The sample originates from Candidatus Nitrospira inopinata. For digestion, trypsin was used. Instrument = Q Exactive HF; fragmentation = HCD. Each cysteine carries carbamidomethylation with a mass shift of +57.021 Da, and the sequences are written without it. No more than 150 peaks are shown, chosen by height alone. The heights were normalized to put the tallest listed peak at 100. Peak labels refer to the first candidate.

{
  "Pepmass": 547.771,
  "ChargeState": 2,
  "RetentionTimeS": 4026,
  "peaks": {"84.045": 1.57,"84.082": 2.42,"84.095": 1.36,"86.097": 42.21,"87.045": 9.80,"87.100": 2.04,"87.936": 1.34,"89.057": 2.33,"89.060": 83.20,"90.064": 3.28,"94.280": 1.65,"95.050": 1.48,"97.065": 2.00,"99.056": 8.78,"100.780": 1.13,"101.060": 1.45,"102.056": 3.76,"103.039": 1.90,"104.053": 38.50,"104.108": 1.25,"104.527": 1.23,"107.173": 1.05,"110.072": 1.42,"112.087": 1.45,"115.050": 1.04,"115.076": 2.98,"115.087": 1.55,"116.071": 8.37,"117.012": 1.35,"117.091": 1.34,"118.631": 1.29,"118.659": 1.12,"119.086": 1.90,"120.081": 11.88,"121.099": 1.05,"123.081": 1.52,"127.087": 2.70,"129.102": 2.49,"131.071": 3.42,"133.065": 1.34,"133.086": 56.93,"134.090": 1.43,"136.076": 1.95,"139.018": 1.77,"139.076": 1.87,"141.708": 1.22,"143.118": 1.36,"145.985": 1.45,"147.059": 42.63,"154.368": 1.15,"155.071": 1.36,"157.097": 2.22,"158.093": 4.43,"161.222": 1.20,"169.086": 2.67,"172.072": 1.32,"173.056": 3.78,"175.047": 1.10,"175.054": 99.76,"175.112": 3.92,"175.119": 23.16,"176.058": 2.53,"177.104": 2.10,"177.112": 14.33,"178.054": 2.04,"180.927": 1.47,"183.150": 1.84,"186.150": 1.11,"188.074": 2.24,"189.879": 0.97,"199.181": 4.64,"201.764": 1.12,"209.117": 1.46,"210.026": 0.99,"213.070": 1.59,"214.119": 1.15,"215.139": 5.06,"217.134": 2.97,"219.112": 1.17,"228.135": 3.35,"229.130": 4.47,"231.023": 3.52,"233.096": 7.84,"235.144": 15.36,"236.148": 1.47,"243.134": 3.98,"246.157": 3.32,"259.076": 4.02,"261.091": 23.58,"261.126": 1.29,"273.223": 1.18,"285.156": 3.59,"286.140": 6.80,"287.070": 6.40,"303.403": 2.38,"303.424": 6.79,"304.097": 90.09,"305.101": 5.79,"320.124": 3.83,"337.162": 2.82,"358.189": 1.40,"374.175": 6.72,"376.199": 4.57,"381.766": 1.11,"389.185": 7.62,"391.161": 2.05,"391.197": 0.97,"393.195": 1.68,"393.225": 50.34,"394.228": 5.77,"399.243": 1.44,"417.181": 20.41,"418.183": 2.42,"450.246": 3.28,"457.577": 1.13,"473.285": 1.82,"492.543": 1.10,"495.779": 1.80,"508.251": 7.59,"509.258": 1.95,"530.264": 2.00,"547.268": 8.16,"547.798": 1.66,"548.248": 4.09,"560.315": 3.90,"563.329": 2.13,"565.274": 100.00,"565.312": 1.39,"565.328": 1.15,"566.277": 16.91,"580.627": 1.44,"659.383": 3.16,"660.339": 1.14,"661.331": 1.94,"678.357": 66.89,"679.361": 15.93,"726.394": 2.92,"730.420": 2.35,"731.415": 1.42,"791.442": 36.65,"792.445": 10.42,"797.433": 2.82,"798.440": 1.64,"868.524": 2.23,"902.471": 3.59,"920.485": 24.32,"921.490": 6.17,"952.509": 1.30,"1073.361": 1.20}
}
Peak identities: y1 +R (175.119) | y2 +A (246.157) | y3 +F (393.225) | y4 +D (508.251) | y5 +G (565.274) | y6 +L (678.357) | y7 +L (791.442) | y8 +E (920.485) | b1 +[Carbamyl]-M (175.054) | b2 +E (304.097) | b3 +L (417.181) | b4 +L (530.264) | y1-17 (158.093) | y2-17 (229.130) | y3-17 (376.199) | y6-17 (661.331) | y8-18 (902.471) | a1 (147.059) | a3 (389.185) | int GD (173.056) | int EL-28 (215.139) | int FA (219.112) | int EL (243.134) | int LGD (286.140) | int GDF (320.124) | int GDFA (391.161) | E-18 immonium (84.045) | L/I immonium (86.097) | E immonium (102.056) | M immonium (104.053) | R-17 immonium (112.087) | F immonium (120.081) | L/I immonium isotope (87.100) | b1 isotope (176.058) | b2 isotope (305.101) | y3 isotope (394.228) | b3 isotope (418.183) | y4 isotope (509.258) | y5 isotope (566.277) | y6 isotope (679.361) | y7 isotope (792.445) | y8 isotope (921.490)
First choice: [Carbamyl]-MELLGDFAR
Assignment confidence: fairly confident
Other possibilities: none
PTMs: carbamylation on the N-terminus | Bond coverage: 8 of 8 | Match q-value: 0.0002 | Protein match: 5-methyltetrahydropteroyltriglutamate--homocysteine methyltransferase (metE, A0A0S4KPR4) | Protein positions: 681-689 | Measured neutral mass: 1093.527 Da | Residues whose order the peaks leave open: none